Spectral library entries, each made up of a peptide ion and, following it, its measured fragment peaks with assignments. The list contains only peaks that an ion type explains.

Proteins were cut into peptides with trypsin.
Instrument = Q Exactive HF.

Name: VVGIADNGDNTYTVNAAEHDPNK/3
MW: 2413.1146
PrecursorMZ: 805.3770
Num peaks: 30
110.071 8 imm H
129.102 16 y1-H2O
130.086 6 y1-NH3
136.075 16 imm Y
143.117 40 internal GI-CO
147.112 10 y1
171.113 19 internal GI
171.148 100 a2
199.143 51 b2
212.102 10 internal PN
242.149 10 internal GIA
256.165 71 b3
261.154 6 y2
270.181 9 internal VGI
341.255 22 a4
358.207 63 y3
369.248 7 b4
473.234 12 y4
610.292 22 y5
739.337 13 y6
810.372 17 y7
873.395 9 y16++
881.408 15 y8
930.405 11 y17++
978.424 7 y9-NH3
995.448 39 y9
1023.440 13 y19++
1094.517 18 y10
1195.568 35 y11
1358.632 19 y12
P(correct): 0.99